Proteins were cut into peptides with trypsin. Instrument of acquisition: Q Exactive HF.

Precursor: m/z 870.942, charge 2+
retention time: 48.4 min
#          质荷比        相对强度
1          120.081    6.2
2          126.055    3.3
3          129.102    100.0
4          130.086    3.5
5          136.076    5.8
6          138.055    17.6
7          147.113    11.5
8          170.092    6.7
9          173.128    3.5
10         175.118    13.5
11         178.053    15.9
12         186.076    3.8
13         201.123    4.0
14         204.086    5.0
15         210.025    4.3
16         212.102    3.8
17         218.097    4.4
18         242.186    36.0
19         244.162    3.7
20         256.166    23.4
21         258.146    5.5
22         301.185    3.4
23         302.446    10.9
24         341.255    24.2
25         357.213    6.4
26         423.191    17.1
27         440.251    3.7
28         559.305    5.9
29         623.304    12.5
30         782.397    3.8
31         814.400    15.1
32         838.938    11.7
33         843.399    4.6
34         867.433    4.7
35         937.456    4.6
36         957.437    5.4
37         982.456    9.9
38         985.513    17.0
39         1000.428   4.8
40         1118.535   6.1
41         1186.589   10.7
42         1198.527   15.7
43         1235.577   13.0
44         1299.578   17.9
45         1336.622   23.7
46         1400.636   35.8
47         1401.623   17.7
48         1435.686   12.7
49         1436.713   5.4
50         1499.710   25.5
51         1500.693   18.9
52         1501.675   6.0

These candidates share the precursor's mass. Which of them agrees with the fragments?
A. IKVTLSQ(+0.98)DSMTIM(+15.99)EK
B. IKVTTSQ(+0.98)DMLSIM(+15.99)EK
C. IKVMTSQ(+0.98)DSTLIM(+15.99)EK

Select B (IKVTTSQ(+0.98)DMLSIM(+15.99)EK). For the b and y ions, the match counts are 8 for A, 12 for B and 7 for C.

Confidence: 0.98
Ions assigned: y1-H2O = 129.102, y1-NH3 = 130.086, y1 = 147.113, b2 = 242.186, y2-H2O = 258.146, b3 = 341.255, y3 = 423.191, y5-CH4SO = 559.305, y5 = 623.304, y14-CH4SO(2+) = 782.397, y14(2+) = 814.400, parent-CH4SO(2+) = 838.938, y7 = 867.433, y8 = 982.456, y10 = 1198.527, y11-CH4SO = 1235.577, y11 = 1299.578, y12-CH4SO = 1336.622, y12 = 1400.636, y13 = 1499.710